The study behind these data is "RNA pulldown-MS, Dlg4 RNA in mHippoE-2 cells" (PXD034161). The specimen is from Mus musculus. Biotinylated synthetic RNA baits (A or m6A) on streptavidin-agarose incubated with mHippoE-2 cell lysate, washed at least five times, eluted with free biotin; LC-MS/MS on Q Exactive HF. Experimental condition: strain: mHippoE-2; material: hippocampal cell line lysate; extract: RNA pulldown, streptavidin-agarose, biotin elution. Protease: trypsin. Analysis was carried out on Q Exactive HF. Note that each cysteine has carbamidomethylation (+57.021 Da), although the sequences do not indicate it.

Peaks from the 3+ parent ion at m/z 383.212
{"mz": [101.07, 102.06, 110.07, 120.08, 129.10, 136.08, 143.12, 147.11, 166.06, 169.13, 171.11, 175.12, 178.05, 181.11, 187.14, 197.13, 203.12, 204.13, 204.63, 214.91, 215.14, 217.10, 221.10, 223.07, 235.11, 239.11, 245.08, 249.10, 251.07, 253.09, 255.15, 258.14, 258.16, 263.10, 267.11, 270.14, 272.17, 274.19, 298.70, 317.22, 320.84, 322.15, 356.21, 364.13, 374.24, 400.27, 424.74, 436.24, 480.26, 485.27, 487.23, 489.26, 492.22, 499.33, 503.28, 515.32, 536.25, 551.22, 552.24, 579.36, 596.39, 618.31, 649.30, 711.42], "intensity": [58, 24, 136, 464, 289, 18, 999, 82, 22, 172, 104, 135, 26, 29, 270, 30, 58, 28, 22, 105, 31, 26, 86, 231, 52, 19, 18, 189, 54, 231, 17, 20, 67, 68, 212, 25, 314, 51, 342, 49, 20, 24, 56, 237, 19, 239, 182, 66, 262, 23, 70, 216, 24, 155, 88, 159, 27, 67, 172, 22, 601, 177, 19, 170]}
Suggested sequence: GIEHDPVKPR
Reliability: 0.99
Elemental formula: C50H82N16O15
Theoretical neutral mass: 1146.6146 Da
Intensity explained: 61%
Bond coverage: 8 of 9
Organism: Mus musculus
Order not fixed by the main ion series: G1-I2
Fragment matches:
* 102.06 = imm(E)
* 110.07 = imm(H)
* 143.12 = a2
* 169.13 = int. PV-CO
* 171.11 = b2
* 175.12 = y1
* 197.13 = int. PV
* 239.11 = int. EH-CO
* 249.10 = int. EH-H2O
* 253.09 = int. HD
* 255.15 = y2-NH3
* 267.11 = int. EH
* 272.17 = y2
* 298.70 = y5++
* 356.21 = y6++
* 400.27 = y3
* 424.74 = y7++
* 480.26 = y8-H2O++
* 489.26 = y8++
* 499.33 = y4
* 552.24 = b5
* 579.36 = y5-NH3
* 596.39 = y5
* 649.30 = b6
* 711.42 = y6